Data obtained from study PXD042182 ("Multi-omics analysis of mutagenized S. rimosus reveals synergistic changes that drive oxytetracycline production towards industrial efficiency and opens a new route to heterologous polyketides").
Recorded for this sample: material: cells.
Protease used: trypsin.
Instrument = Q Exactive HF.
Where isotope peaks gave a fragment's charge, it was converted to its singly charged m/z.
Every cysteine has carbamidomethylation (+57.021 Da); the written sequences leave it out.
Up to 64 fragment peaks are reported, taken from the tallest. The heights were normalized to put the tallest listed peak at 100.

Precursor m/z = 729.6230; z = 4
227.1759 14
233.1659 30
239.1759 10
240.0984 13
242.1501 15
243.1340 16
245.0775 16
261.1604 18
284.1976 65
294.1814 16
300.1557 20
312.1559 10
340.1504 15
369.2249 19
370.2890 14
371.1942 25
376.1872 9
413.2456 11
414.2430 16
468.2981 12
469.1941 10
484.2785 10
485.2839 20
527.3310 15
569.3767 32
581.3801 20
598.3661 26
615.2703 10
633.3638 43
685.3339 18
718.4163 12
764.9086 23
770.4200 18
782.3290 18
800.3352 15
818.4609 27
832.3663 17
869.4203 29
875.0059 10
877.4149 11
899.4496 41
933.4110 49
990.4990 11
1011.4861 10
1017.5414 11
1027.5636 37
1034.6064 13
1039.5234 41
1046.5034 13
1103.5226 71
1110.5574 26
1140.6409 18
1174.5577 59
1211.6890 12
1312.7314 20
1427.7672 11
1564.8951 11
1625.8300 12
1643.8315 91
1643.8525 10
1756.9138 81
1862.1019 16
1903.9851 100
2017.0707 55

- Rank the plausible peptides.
  1) EDLEQQGVIFLDTDTALKEHPELFK - very strong, 99%

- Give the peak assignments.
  {"internal IF-CO": 233.1659, "internal LE": 243.1340, "b2": 245.0775, "internal IF": 261.1604, "y2": 294.1814, "b3-H2O": 340.1504, "internal LEQ": 371.1942, "internal FLD": 376.1872, "b4-H2O": 469.1941, "b5": 615.2703, "y5": 633.3638, "y13(2+)": 764.9086, "y6": 770.4200, "b7-H2O": 782.3290, "b7": 800.3352, "y8": 1027.5636, "y9": 1140.6409, "y10": 1211.6890, "y11": 1312.7314, "y12": 1427.7672, "y14-H2O": 1625.8300, "y14": 1643.8315, "y15": 1756.9138, "y16": 1903.9851, "y17": 2017.0707}

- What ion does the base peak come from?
  The peak at m/z 1903.9851 is y16: the last 16 residues (FLDTDTALKEHPELFK), charge 1+.

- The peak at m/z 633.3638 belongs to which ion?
  The peak at m/z 633.3638 is y5: the last 5 residues (PELFK), charge 1+.

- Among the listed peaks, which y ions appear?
  y2, y5, y6, y8, y9, y10, y11, y12, y13, y14, y15, y16 and y17.

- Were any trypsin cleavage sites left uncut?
  1 missed, following K18.